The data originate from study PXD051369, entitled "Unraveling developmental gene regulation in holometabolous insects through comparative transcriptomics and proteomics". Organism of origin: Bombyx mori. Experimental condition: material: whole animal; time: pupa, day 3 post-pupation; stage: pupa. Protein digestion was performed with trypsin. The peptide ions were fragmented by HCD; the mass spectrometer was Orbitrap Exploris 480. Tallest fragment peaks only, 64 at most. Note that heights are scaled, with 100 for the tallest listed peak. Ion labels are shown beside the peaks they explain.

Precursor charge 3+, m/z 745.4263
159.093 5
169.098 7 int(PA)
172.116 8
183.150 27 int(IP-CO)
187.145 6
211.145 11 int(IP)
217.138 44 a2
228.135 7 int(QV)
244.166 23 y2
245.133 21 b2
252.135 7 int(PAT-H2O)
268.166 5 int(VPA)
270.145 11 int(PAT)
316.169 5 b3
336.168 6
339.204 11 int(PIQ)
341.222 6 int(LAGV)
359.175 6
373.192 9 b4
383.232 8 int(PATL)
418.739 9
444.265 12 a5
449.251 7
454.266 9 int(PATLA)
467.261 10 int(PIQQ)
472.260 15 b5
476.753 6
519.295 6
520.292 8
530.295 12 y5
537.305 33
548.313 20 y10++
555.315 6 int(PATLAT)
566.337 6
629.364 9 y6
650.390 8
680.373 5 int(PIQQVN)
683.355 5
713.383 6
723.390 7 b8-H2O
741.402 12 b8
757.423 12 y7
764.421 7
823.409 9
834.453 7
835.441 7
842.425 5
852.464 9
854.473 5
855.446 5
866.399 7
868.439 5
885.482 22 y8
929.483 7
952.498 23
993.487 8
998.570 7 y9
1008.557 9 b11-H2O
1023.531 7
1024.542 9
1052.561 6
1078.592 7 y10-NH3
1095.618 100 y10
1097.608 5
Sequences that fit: {"MLAGVPATLATIPIQQVNTAPK": 0.99}
Chemical formula: C100H172N26O29S
Calculated monoisotopic mass: 2233.2504 Da
Precursor mass error: +3.0 ppm